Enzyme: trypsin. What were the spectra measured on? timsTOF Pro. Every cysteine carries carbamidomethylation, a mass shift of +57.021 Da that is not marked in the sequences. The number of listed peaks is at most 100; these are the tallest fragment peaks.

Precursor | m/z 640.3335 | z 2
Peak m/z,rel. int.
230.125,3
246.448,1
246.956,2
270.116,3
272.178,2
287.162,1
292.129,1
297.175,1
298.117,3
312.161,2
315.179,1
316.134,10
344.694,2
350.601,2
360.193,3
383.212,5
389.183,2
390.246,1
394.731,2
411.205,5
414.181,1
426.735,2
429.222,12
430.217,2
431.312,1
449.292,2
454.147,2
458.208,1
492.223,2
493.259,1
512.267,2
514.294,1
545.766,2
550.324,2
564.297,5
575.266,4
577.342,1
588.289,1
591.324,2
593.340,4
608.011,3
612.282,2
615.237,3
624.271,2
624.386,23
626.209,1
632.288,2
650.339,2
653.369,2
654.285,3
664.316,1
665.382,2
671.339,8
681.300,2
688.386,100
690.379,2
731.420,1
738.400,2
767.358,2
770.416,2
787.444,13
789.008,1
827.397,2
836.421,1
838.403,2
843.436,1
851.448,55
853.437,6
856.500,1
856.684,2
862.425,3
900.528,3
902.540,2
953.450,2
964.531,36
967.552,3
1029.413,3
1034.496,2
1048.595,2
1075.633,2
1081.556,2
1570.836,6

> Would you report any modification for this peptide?
Yes (oxidation on M8).

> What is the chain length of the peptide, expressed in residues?
10 residues long.

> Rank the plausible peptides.
EWIYPVVM[Oxidation]AR (prob. 0.98)

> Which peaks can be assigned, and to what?
298.117 [b2-H2O], 316.134 [b2], 344.694 [y6²⁺], 360.193 [internal YPV], 411.205 [b3-H2O], 591.324 [y5], 624.386 [y6-CH4SO], 688.386 [y6], 787.444 [y7-CH4SO], 851.448 [y7], 900.528 [y8-CH4SO], 964.531 [y8], 1034.496 [b8]

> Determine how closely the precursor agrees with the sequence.
theoretical_mz=640.3288; error=+7.3 ppm.

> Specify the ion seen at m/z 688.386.
At m/z 688.386 the ion is y6, which denotes the last 6 residues (PVVMAR), charge 1+.